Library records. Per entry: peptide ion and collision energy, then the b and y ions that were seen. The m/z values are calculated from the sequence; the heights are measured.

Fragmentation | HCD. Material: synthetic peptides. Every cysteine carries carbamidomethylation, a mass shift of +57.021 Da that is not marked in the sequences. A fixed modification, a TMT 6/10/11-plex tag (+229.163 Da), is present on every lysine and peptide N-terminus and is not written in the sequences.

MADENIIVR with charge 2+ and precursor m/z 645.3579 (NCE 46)
175.119 [929] = y1
274.187 [150] = y2
361.211 [330] = b1
387.271 [100] = y3
432.248 [200] = b2
500.355 [60] = y4
547.275 [889] = b3
614.398 [140] = y5
676.317 [709] = b4
743.441 [240] = y6
790.360 [999] = b5
858.468 [40] = y7
903.444 [90] = b6
929.505 [50] = y8

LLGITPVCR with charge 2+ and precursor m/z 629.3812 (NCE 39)
175.119 [709] = y1
335.150 [60] = y2
343.254 [969] = b1
456.338 [400] = b2
513.360 [509] = b3
531.271 [270] = y4
626.444 [559] = b4
632.318 [270] = y5
727.492 [799] = b5
745.403 [110] = y6
802.424 [599] = y7
915.508 [999] = y8
923.613 [220] = b7

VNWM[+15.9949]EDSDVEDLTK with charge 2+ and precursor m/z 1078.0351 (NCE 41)
329.239 [839] = b1
376.276 [809] = y1
443.282 [999] = b2
477.323 [509] = y2
590.407 [689] = y3
629.361 [310] = b3
705.434 [230] = y4
776.396 [40] = b4
834.477 [130] = y5
905.439 [10] = b5
933.545 [170] = y6
1020.466 [10] = b6
1048.572 [40] = y7
1135.604 [110] = y8
1222.525 [20] = b8
1250.631 [30] = y9
1379.674 [20] = y10

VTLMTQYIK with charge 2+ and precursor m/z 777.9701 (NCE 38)
329.239 [811] = b1
376.276 [999] = y1
430.286 [695] = b2
489.360 [420] = y2
543.370 [608] = b3
652.423 [391] = y3
674.411 [420] = b4
775.459 [246] = b5
780.482 [203] = y4
881.529 [304] = y5
903.517 [290] = b6
1012.570 [217] = y6
1066.580 [232] = b7
1125.654 [116] = y7
1179.665 [101] = b8
1226.702 [261] = y8

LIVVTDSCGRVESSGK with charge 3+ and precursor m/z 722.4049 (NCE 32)
343.254 [330] = b1
376.276 [80] = y1
433.297 [60] = y2
456.338 [230] = b2
520.329 [70] = y3
524.801 [30] = y8^2
555.407 [200] = b3
604.816 [10] = y9^2
607.361 [190] = y4
648.332 [999] = y10^2
654.475 [140] = b4
665.871 [90] = b10^2
705.846 [40] = y11^2
715.405 [20] = b11^2
736.404 [140] = y5
755.523 [40] = b5
756.370 [150] = y12^2
779.927 [90] = b12^2
805.904 [180] = y13^2
823.443 [10] = b13^2
835.472 [100] = y6
855.438 [340] = y14^2
866.959 [10] = b14^2
870.550 [340] = b6
895.469 [20] = b15^2
911.980 [380] = y15^2
957.582 [40] = b7
1117.612 [10] = b8

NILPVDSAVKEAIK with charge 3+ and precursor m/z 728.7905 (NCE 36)
344.213 [363] = b1
345.223 [23] = y4^2
376.276 [386] = y1
457.297 [568] = b2
489.360 [159] = y2
523.852 [136] = y5^2
560.397 [136] = y3
570.381 [726] = b3
573.387 [136] = y6^2
608.905 [45] = y7^2
652.421 [681] = y8^2
689.440 [182] = y4
709.935 [68] = y9^2
748.466 [91] = b10^2
759.469 [45] = y10^2
766.502 [45] = b5
807.995 [999] = y11^2
812.987 [159] = b11^2
848.506 [136] = b12^2
864.537 [340] = y12^2
881.529 [295] = b6
905.048 [114] = b13^2
921.079 [136] = y13^2
968.561 [23] = b7
1039.599 [68] = b8
1046.697 [114] = y5
1138.667 [45] = b9
1145.766 [45] = y6
1303.835 [23] = y8
1614.983 [91] = y11

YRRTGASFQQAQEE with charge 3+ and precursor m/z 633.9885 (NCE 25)
148.060 [321] = y1
277.103 [232] = y2
405.162 [125] = y3
476.199 [36] = y4
648.854 [161] = b9^2
712.883 [321] = b10^2
748.402 [695] = b11^2
812.431 [999] = b12^2
876.953 [392] = b13^2

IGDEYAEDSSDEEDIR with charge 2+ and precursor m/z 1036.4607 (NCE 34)
175.119 [230] = y1
288.203 [999] = y2
343.254 [190] = b1
515.303 [430] = b3
532.273 [60] = y4
644.345 [150] = b4
661.315 [240] = y5
807.409 [110] = b5
878.446 [100] = b6
950.406 [210] = y8
1007.488 [80] = b7
1065.433 [50] = y9
1122.515 [270] = b8
1557.619 [70] = y13
1784.718 [100] = b14

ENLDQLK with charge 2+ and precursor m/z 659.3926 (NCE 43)
359.213 [819] = b1
376.276 [909] = y1
473.256 [719] = b2
489.360 [370] = y2
586.340 [170] = b3
617.418 [440] = y3
701.367 [999] = b4
732.445 [170] = y4
829.425 [330] = b5
845.529 [60] = y5
942.509 [90] = b6
959.572 [70] = y6

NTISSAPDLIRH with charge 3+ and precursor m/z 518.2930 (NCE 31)
156.077 [120] = y1
269.677 [40] = y4^2
312.178 [60] = y2
327.190 [10] = y5^2
344.213 [40] = b1
375.716 [979] = y6^2
411.235 [70] = y7^2
425.262 [120] = y3
445.261 [529] = b2
454.751 [10] = y8^2
498.267 [10] = y9^2
538.346 [270] = y4
558.345 [230] = b3
645.377 [160] = b4
653.373 [290] = y5
699.401 [60] = b11^2
732.409 [410] = b5
750.426 [999] = y6
803.446 [320] = b6
821.463 [50] = y7
908.495 [70] = y8
995.527 [90] = y9
1015.526 [30] = b8